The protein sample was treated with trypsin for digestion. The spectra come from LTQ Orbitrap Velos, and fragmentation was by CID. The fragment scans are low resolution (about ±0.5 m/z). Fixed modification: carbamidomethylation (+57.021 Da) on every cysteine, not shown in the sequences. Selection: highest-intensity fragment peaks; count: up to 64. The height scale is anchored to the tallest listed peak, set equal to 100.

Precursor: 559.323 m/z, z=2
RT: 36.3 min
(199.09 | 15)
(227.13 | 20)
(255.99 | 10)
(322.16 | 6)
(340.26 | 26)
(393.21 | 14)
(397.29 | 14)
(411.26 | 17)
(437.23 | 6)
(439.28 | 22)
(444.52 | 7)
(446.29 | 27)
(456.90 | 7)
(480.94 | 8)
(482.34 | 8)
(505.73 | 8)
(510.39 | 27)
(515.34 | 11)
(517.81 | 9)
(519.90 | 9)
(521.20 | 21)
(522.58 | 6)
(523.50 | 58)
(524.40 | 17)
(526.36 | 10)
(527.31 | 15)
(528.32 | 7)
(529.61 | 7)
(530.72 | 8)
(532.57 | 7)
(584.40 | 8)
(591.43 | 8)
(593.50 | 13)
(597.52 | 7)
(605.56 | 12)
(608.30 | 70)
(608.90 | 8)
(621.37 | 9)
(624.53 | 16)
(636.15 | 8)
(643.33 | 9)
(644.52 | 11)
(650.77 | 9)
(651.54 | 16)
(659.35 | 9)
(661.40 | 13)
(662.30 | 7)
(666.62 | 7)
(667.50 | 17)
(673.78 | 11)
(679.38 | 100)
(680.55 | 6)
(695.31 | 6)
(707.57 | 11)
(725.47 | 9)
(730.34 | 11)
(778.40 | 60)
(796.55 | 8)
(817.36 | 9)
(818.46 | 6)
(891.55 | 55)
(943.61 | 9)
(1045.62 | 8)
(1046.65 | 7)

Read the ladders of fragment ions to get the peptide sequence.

Converting the precursor at m/z 559.323 (2+) to neutral mass gives 1116.631 Da.

From a start of water plus a proton (19.018), the y ions read from the C-terminal end:
y? 393.21: +374.19 = a gap, left open
y? 521.20: +127.99 = K/Q
y? 608.30: +87.10 = S
y? 679.38: +71.08 = A
y? 778.40: +99.02 = V
y? 891.55: +113.15 = L/I
The whole peptide (MH+) lies 226.09 above the last y ion, matching tentatively E + P, or L/I + L/I, order unknown

For the b series, read from the N-terminus and start from a proton (1.007):
b2 227.13: +226.12 = tentatively E + P, or L/I + L/I, order unknown
b3 340.26: +113.13 = L/I
b4 439.28: +99.02 = V
b5 510.39: +71.11 = A
b6 597.52: +87.13 = S
b7 725.47: +127.95 = K/Q
b8 796.55: +71.08 = A
b9 943.61: +147.06 = a mass that would fit F, or M(+15.99)
Last b -> MH+ - H2O (whole peptide): 156.02 = R

The steps fix [226.12]LVAS(K/Q)A[147.06]R, where a mass stands for residues that they leave open. L = Leu or Ile.

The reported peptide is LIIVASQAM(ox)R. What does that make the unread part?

LI weighs 226.168, for the gap of 226.12.
M(ox) weighs 147.035, for the gap of 147.06.
Peptide mass: 1116.633 Da (calculated).

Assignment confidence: confident
Peaks accounted for:
ion	m/z
b2	227.13
b3	340.26
y3	393.21
a4	411.26
y8-H2O^2	437.23
b4	439.28
y8^2	446.29
a5	482.34
b5	510.39
y4	521.20
b6	597.52
y5	608.30
y6	679.38
y6 M+1	680.55
b7	725.47
y7	778.40
b8	796.55
y8	891.55
b9	943.61